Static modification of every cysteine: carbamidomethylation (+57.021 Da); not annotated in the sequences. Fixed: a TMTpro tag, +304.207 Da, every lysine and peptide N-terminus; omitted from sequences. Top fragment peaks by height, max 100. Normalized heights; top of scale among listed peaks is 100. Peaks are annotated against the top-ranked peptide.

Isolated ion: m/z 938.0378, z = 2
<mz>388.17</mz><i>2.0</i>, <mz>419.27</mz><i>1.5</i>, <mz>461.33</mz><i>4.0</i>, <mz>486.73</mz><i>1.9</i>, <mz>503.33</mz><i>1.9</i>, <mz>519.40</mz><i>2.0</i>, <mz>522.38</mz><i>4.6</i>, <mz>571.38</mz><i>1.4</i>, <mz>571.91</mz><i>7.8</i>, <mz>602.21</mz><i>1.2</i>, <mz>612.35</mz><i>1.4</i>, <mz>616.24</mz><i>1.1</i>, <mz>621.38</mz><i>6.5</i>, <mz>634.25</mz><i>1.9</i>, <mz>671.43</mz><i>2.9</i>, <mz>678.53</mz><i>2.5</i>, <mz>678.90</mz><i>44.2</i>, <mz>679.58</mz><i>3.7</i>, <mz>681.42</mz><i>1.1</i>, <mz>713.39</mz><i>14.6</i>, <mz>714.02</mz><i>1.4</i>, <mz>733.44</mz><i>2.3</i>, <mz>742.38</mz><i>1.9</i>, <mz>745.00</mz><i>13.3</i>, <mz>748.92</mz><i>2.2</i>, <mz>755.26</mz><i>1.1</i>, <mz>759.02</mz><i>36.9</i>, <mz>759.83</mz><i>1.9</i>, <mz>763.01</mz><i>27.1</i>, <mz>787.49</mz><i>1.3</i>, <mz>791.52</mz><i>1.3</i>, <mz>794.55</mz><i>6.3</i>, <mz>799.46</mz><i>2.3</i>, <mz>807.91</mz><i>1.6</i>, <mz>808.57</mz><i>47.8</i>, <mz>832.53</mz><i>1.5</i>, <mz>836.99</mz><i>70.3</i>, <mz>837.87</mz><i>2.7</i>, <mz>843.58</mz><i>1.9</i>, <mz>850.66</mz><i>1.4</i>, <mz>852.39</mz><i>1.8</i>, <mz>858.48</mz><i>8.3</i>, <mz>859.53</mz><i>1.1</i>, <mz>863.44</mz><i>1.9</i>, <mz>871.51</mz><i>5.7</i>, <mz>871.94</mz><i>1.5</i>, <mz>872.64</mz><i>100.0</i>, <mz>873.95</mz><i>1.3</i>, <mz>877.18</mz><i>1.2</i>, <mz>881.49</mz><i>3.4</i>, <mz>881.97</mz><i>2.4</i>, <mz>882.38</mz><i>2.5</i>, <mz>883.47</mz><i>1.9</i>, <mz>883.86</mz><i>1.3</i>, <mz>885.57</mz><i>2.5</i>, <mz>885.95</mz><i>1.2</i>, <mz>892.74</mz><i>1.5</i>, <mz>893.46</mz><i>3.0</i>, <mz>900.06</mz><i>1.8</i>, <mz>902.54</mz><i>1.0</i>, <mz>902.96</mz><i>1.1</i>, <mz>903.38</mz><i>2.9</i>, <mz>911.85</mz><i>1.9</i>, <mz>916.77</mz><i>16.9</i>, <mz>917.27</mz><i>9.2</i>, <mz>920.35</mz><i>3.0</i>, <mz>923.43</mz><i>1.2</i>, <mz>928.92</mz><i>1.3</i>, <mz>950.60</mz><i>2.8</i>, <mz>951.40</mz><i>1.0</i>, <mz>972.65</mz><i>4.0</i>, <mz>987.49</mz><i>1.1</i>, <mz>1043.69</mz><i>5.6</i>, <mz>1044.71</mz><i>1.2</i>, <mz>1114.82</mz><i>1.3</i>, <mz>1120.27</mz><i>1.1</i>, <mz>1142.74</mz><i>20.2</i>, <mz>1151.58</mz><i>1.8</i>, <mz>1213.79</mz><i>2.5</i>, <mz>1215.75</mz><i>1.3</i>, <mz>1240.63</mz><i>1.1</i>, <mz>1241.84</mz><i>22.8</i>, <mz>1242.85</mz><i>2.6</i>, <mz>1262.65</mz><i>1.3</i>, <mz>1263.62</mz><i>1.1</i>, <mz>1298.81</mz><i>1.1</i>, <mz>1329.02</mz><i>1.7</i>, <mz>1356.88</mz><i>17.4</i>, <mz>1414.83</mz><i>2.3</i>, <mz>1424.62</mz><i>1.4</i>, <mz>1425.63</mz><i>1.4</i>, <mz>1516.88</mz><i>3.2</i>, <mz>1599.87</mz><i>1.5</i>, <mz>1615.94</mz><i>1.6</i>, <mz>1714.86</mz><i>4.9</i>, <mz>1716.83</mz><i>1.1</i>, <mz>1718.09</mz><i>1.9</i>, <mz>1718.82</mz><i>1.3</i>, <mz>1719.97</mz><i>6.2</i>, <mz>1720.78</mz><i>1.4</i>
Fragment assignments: y5 = 519.40 | y7 = 733.44 | y9 = 903.38 | y14 = 1414.83 | b1 = 461.33 | b3 = 671.43 | b5 = 871.51 | b6 = 972.65 | b7 = 1043.69 | b7^2 = 522.38 | b8 = 1142.74 | b8^2 = 571.91 | b9 = 1241.84 | b9^2 = 621.38 | b10 = 1356.88 | b10^2 = 678.90 | b11 = 1516.88 | b11^2 = 759.02 | b12^2 = 808.57 | b13^2 = 836.99 | b14^2 = 872.64 | y9-H2O = 885.57 | a9 = 1213.79 | b7+i = 1044.71 | b9+i = 1242.85
Ranking:
1. RPISITAVVDCVGAL (secure)
Formula: C76[13C]7H144N20[15N]2O24S | Theoretical neutral mass: 1874.0620 Da | Mass error: -0.5 ppm | Matched intensity: 66% | Protein: Uncharacterized protein (KY5_6404c, A0A291QIL1) | Protein positions: 13-27 | Taxon: Streptomyces formicae | Cleavage: one end was not made by the enzyme

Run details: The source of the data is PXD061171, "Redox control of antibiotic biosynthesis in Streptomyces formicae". The sample originates from Streptomyces formicae. The sample: material: whole-cell biomass; medium: SFM agar; time: 5 days growth. Peptides were generated by digestion with trypsin. Note that the data were acquired on Orbitrap Eclipse with CID fragmentation. MS2 resolution: low (0.5 m/z tolerance).